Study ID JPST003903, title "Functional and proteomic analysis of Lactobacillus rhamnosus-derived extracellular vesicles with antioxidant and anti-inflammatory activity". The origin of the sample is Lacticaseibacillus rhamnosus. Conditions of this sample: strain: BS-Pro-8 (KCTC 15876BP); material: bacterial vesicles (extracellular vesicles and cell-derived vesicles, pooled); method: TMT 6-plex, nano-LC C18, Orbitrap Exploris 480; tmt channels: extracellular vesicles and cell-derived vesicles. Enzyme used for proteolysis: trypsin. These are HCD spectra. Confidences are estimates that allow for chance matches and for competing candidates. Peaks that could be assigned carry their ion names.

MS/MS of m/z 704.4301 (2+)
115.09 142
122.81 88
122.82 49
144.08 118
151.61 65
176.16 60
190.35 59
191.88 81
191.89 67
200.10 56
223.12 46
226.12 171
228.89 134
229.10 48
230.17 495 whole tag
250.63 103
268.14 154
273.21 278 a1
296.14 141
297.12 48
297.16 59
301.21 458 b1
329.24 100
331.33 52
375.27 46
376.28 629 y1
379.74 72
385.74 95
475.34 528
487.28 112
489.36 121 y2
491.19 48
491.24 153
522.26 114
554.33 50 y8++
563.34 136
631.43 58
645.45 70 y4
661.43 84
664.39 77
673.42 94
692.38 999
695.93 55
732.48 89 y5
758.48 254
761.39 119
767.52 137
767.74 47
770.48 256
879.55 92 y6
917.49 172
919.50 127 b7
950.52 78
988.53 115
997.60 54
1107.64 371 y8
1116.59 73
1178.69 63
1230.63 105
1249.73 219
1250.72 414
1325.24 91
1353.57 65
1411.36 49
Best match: (tmt)-APMFSGVIK(tmt), 0.99
Formula: C60[13C]8H112N12[15N]2O15S | Calculated mass: 1406.8361 Da | Intensity explained: 29% | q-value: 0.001 | Source protein: tRNA uridine 5-carboxymethylaminomethyl modification enzyme MnmG (mnmG, A0AAX0JY91)